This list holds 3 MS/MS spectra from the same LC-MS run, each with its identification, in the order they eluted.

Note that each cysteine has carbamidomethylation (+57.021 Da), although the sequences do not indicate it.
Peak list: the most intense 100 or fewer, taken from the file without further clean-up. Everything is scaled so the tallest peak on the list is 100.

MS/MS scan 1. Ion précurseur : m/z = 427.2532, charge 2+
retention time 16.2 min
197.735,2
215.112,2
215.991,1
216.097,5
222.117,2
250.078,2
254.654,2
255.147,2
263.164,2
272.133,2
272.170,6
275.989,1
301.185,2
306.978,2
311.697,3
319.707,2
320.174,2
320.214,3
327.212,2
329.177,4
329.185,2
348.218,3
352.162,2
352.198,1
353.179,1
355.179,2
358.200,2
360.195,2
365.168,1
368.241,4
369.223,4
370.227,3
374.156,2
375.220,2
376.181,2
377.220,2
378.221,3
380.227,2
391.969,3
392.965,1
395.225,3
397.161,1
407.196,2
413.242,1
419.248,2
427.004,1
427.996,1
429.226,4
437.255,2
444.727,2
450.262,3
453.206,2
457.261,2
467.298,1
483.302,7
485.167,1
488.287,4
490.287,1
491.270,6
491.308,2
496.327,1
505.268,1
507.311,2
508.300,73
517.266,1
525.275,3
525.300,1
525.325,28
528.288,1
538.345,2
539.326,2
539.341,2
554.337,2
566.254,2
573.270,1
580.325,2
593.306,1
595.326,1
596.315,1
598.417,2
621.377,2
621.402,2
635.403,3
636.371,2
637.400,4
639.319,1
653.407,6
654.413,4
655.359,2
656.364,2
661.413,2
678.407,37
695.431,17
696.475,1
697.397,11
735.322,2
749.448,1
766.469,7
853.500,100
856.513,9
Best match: SAGLPRPR
P(correct): 99%
Error: -1.3 ppm
From protein: Protease HtpX homolog (htpX, B8H051)
Residues the ladder does not order: P5-R6, P7-R8
Ion assignments:
272.170: y2 +PR
525.325: y4 +PR
263.164: y4^2
319.707: y5^2 +L
695.431: y6 +G
348.218: y6^2
766.469: y7 +A
216.097: b3 +SAG
329.185: b4 +L
255.147: y2-NH3
507.311: y4-H2O
508.300: y4-NH3
254.654: y4-NH3^2
621.377: y5-NH3
678.407: y6-NH3
749.448: y7-NH3
375.220: y7-NH3^2
301.185: a4
853.500: precursor

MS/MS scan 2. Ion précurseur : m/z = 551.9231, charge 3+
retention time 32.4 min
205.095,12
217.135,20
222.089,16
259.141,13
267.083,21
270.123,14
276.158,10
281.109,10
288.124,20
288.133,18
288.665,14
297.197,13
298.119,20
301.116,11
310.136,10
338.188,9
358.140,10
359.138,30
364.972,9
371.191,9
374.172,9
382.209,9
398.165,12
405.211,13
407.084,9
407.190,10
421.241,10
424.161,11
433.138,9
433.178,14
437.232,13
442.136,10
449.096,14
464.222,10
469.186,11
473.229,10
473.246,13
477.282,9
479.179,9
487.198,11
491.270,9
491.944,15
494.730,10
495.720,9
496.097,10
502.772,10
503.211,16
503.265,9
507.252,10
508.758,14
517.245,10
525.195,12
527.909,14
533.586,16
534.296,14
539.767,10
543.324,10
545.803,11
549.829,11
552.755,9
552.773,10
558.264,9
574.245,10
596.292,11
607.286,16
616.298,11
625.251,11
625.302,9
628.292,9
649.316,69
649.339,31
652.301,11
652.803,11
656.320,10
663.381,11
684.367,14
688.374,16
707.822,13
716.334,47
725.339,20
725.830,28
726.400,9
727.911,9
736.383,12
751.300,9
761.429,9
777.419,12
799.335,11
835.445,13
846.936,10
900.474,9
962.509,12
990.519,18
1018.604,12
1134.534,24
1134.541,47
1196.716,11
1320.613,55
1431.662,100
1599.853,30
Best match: GFEWGDQGKPFEEK
P(correct): 99%
Error: +0.2 ppm
From protein: Alpha2 macroglobulin domain-containing extracellular protein (CCNA_03686, A0A0H3CDR9)
Residues the ladder does not order: G1-F2, G5-D6, Q7-G8, P10-E12, E13-K14
Ion assignments:
276.158: y2 +EK
649.316: y5 +PFE
777.419: y6 +K
962.509: y8 +QG
1134.541: y10 +GD
1320.613: y11 +W
725.339: y12^2 +E
205.095: b2 +GF
473.246: y8-NH3^2
652.301: y11-NH3^2
1431.662: y12-H2O
716.334: y12-H2O^2
301.116: GDQ internal
359.138: WGD internal
374.172: PFE internal
487.198: WGDQ internal
503.211: PFEE internal
652.803: y11-NH3^2+i

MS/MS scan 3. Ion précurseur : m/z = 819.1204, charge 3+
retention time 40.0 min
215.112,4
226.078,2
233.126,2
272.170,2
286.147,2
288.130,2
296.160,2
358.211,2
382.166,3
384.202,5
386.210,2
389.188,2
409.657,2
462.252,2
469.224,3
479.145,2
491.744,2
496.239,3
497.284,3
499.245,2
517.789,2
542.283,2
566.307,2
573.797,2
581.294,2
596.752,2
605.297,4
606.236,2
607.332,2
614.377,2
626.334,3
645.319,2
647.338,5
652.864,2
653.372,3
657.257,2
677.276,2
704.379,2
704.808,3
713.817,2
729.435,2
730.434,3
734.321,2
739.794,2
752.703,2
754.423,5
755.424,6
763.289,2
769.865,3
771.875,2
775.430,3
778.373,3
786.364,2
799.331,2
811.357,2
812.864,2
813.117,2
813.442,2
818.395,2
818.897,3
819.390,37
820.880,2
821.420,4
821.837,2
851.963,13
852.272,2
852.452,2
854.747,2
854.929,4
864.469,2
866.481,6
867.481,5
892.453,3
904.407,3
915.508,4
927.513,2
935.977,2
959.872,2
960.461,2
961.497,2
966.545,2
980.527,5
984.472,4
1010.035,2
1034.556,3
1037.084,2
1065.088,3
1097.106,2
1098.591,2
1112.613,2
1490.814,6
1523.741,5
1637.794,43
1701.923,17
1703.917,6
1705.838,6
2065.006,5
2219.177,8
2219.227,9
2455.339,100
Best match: HVFLEKPPGVTVGEVHELAAVAR
P(correct): 90%
Error: +0.4 ppm
From protein: D-galactose 1-dehydrogenase (CCNA_01018, A0A0H3C753)
Residues the ladder does not order: H1-V2, P7-V12, G13-E14, E17-R23
Ion assignments:
729.435: y7
866.481: y8 +H
1701.923: y17
915.508: y18^2 +K
2219.227: y21 +FLE
384.202: b3 +HVF
497.284: b4 +L
626.334: b5 +E
754.423: b6 +K
652.864: b12^2
1490.814: b14 +GE
1097.106: b21-NH3^2
813.117: precursor-H2O^3
2455.339: precursor
867.481: y8+i

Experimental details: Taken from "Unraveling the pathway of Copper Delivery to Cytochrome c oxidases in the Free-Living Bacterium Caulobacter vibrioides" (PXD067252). The sample derives from Caulobacter vibrioides NA1000. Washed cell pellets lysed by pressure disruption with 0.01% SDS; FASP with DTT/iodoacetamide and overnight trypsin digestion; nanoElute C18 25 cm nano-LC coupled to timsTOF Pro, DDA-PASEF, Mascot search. Experimental condition: strain: NA1000; material: whole cells. Digestion: trypsin. MS used: timsTOF Pro.